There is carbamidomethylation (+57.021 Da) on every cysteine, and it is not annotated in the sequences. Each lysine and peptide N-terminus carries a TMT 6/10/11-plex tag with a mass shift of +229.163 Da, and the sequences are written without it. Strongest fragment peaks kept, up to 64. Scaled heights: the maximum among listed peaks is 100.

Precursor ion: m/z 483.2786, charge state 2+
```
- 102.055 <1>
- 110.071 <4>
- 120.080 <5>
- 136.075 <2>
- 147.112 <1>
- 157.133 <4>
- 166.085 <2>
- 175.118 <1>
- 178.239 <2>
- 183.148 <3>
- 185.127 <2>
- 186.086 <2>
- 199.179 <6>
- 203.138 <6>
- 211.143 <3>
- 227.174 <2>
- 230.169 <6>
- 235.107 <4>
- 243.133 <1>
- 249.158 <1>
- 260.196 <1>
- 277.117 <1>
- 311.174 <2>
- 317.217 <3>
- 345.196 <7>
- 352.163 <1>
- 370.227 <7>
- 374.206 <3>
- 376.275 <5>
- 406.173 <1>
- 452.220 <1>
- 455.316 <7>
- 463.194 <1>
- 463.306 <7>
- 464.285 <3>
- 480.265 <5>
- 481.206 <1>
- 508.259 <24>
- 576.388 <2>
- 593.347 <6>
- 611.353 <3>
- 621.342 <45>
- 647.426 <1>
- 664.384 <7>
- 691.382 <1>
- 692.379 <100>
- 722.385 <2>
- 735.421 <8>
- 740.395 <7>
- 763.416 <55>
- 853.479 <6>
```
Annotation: 203.138 (y2), 345.196 (b1), 508.259 (b2), 621.342 (b3), 692.379 (b4), 763.416 (b5), 185.127 (y2-H2O), 480.265 (a2), 593.347 (a3), 664.384 (a4), 735.421 (a5), 136.075 (Imm-Y), 230.169 (cleaved tag)
Peptide call: DYLAAIA 0.45; DYLAALA 0.45
Neutral mass: 964.543 Da

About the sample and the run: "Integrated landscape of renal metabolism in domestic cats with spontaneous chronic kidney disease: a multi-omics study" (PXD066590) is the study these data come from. This sample is of Felis catus origin. Sample details: material: kidney cortex. Peptides were produced with trypsin as the protease. Spectrometer: Orbitrap Fusion Lumos.